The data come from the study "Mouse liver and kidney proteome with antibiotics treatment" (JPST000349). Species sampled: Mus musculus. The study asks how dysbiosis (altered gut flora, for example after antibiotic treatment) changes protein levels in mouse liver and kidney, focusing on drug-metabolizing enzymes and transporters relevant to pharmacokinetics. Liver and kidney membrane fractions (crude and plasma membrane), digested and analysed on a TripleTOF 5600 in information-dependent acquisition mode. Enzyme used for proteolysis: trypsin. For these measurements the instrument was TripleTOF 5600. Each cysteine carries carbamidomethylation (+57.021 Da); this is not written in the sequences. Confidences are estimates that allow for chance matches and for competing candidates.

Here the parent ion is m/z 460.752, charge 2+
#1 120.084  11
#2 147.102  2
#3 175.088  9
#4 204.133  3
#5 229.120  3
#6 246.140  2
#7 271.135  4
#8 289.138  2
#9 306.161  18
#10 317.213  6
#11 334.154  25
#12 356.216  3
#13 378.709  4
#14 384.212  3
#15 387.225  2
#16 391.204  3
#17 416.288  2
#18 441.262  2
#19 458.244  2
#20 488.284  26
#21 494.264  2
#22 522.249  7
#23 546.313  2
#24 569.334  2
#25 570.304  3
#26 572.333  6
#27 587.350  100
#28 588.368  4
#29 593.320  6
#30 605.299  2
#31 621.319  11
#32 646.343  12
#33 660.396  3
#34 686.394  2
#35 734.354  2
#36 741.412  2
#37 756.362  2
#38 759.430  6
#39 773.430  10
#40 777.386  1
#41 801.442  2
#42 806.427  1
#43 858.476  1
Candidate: FWVGNLGK (confident, 99%)
Monoisotopic mass: 919.4916 Da; Protein match: Peroxisomal acyl-coenzyme A oxidase 3 (Acox3, Q9EPL9); Protein positions: 195-202; Residues whose order the peaks leave open: G4-N5, G7-K8
Fragment ions: 204.13 [y_2]; 306.16 [a_2]; 317.21 [y_3]; 334.15 [b_2]; 378.71 [y_7-NH3++]; 387.23 [y_7++]; 488.28 [y_5]; 587.35 [y_6]; 773.43 [y_7]